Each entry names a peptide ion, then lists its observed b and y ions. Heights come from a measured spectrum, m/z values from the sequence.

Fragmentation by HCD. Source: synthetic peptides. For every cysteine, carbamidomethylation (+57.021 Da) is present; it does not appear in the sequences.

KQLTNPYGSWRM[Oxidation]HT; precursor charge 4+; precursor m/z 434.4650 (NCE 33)
picco 120.066: 100 [y1]; picco 129.066: 11 [y2^2+];
picco 257.124: 32 [y2]; picco 257.161: 22 [b2];
picco 370.245: 51 [b3]; picco 373.674: 3 [y5^2+];
picco 384.175: 73 [y9^3+]; picco 417.190: 11 [y6^2+];
picco 445.701: 92 [y7^2+]; picco 471.293: 32 [b4];
picco 527.232: 86 [y8^2+]; picco 560.261: 5 [y4];
picco 575.759: 86 [y9^2+]; picco 585.336: 51 [b5];
picco 746.340: 3 [y5]; picco 833.372: 3 [y6];
picco 890.394: 22 [y7]; picco 1053.457: 11 [y8]

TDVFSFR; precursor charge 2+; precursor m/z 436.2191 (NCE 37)
picco 175.119: 63 [y1]; picco 217.082: 60 [b2];
picco 322.187: 12 [y2]; picco 409.219: 48 [y3];
picco 556.288: 100 [y4]; picco 655.356: 73 [y5];
picco 770.383: 24 [y6]

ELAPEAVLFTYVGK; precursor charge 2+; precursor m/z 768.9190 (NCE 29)
picco 147.113: 2 [y1]; picco 204.134: 12 [y2];
picco 243.134: 33 [b2]; picco 303.203: 7 [y3];
picco 314.171: 8 [b3]; picco 466.266: 8 [y4];
picco 567.314: 11 [y5]; picco 611.304: 2 [b6];
picco 612.337: 100 [y11^2+]; picco 647.856: 14 [y12^2+];
picco 710.372: 2 [b7]; picco 714.382: 23 [y6];
picco 827.466: 37 [y7]; picco 926.535: 20 [y8];
picco 997.572: 29 [y9]; picco 1126.614: 13 [y10];
picco 1223.667: 57 [y11]; picco 1294.704: 10 [y12]

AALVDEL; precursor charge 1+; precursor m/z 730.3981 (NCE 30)
picco 132.102: 7 [y1]; picco 143.081: 3 [b2];
picco 256.166: 100 [b3]; picco 261.145: 11 [y2];
picco 355.234: 64 [b4]; picco 376.171: 14 [y3];
picco 470.261: 40 [b5]; picco 475.240: 20 [y4];
picco 588.324: 13 [y5]; picco 599.304: 56 [b6]

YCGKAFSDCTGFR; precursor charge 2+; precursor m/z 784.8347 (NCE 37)
picco 175.119: 28 [y1]; picco 324.101: 25 [b2];
picco 379.209: 8 [y3]; picco 480.257: 7 [y4];
picco 580.255: 12 [b5]; picco 594.777: 6 [y10^2+];
picco 640.287: 51 [y5]; picco 703.303: 9 [y12^2+];
picco 755.314: 20 [y6]; picco 842.346: 51 [y7];
picco 989.415: 75 [y8]; picco 1060.452: 100 [y9];
picco 1188.547: 6 [y10]; picco 1245.568: 50 [y11]

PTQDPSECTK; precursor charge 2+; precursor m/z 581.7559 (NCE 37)
picco 147.113: 7 [y1]; picco 199.108: 18 [b2];
picco 361.163: 5 [y6^2+]; picco 408.191: 30 [y3];
picco 442.193: 16 [b4]; picco 624.266: 7 [y5];
picco 721.319: 100 [y6]; picco 836.345: 13 [y7];
picco 964.404: 4 [y8]; picco 1065.452: 16 [y9]

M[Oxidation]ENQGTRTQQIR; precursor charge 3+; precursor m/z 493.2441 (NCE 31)
picco 175.119: 9 [y1]; picco 277.085: 8 [b2];
picco 288.203: 4 [y2]; picco 391.128: 3 [b3];
picco 401.238: 10 [y6^2+]; picco 416.262: 6 [y3];
picco 451.762: 10 [y7^2+]; picco 480.273: 63 [y8^2+];
picco 544.302: 44 [y9^2+]; picco 601.323: 100 [y10^2+];
picco 645.368: 5 [y5]; picco 665.845: 44 [y11^2+]

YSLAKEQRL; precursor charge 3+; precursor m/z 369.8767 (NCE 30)
picco 132.102: 8 [y1]; picco 251.103: 8 [b2];
picco 288.203: 5 [y2]; picco 337.203: 42 [y5^2+];
picco 372.722: 79 [y6^2+]; picco 416.262: 50 [y3];
picco 429.264: 30 [y7^2+]; picco 472.780: 73 [y8^2+];
picco 545.304: 100 [y4]; picco 673.399: 61 [y5];
picco 744.436: 96 [y6]

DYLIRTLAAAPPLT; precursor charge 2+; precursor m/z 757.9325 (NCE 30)
picco 120.066: 1 [y1]; picco 233.150: 2 [y2];
picco 279.098: 2 [b2]; picco 330.202: 11 [y3];
picco 392.182: 2 [b3]; picco 427.255: 100 [y4];
picco 473.771: 2 [b8^2+]; picco 498.292: 4 [y5];
picco 509.290: 4 [b9^2+]; picco 544.809: 4 [b10^2+];
picco 593.335: 2 [b11^2+]; picco 641.861: 2 [b12^2+];
picco 661.367: 2 [b5]; picco 875.499: 2 [b7];
picco 946.536: 5 [b8]; picco 1010.599: 1 [y10];
picco 1017.573: 16 [b9]; picco 1088.610: 75 [b10];
picco 1185.663: 1 [b11]